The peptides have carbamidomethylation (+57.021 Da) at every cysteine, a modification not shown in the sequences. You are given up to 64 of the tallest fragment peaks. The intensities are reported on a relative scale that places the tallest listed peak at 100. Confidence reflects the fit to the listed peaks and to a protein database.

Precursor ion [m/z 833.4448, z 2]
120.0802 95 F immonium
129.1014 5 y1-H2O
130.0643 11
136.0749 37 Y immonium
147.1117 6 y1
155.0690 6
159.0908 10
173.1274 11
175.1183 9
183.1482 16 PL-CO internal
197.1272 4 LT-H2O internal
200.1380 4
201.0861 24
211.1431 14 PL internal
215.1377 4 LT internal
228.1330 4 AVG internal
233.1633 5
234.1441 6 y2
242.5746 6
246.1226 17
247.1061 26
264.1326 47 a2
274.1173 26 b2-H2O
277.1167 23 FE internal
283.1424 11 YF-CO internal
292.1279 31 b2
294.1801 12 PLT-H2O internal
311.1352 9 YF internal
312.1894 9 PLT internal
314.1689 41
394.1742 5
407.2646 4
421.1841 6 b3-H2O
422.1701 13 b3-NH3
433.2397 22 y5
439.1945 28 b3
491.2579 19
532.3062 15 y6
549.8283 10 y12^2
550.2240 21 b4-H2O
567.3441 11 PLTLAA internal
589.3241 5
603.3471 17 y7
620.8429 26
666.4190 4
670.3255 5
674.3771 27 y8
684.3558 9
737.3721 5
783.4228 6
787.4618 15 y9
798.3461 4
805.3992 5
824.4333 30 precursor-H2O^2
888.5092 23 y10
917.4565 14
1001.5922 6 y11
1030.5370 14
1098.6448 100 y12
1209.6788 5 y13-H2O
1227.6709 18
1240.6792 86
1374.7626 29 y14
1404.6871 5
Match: QYFEPLTLAAVGAASK - 99%
Elemental formula: C77H120N18O23; Error: -1.4 ppm; Bond coverage: 12 of 15; Protein: Talin-1 (TLN1, Q9Y490); Position in protein: 1736-1751; Protein's organism: Homo sapiens; Stretches of unproven order: Q1-Y2, G12-A14

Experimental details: Sample from Homo sapiens. Fragmented by HCD.